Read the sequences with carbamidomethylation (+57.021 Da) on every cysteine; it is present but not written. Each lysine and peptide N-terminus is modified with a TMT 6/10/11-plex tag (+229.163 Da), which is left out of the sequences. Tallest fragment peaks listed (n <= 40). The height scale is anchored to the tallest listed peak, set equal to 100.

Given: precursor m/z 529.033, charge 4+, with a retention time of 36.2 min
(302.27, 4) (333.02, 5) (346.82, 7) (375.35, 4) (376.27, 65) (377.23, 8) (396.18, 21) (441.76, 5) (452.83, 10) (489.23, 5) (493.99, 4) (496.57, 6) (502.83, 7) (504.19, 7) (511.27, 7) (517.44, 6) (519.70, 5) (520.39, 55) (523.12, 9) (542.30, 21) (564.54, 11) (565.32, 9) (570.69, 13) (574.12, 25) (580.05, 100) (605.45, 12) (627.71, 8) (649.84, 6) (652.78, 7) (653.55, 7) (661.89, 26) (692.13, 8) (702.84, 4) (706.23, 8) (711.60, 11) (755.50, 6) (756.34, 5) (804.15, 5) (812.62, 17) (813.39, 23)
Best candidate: SCSQVLEHQPDNIK
Est. probability: 0.99
Also possible: none in contention
Modified residues: only the fixed ones
Formula: C84[13C]8H151N23[15N]2O29S
Bond coverage: 6 of 13
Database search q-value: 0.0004
Taxon: Mus musculus
Measured neutral mass: 2112.103 Da
Stretches of unproven order: S1-Q4, E7-Q9, P10-N12
Labelled peaks:
376.27: y1
489.23: y2
605.45: y8^2
661.89: y9^2
711.60: y10^2
396.18: b5^2
452.83: b6^2
649.84: b9^2
377.23: y1 13C

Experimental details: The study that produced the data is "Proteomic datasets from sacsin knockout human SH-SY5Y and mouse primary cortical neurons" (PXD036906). Sample origin: Mus musculus. Enzyme: trypsin. Fragmentation was done with CID. Expect fragment mass errors of up to 0.5 m/z.